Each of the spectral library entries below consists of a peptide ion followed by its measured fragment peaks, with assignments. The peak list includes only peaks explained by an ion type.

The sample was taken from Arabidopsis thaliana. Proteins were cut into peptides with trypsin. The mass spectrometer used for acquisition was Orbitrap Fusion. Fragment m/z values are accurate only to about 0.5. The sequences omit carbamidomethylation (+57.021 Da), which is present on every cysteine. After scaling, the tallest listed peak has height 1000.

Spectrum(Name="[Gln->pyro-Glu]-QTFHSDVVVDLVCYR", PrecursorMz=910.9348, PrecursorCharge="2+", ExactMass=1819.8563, m_z=[321.1,497.2,498.2,556.3,584.3,699.3,700.4,710.4,798.4,799.3,897.5,902.3,924.5,925.6,996.5,1023.5,1024.6,1111.5,1122.8,1237.7,1238.7,1307.7,1324.8,1325.8], intensity=[176,450,262,182,224,508,209,322,577,167,201,337,755,236,161,1000,257,401,237,431,161,150,959,729], label=["y2-17","b4","y3","a5","b5","b6","b6 iso1","y5","b7","b7 iso1","b8","p-18(2+)","y7","y7 iso1","b9","y8","y8 iso1","b10","y9","y10","y10 iso1","y11-17","y11","y11 iso1"])
Assignment confidence: near certain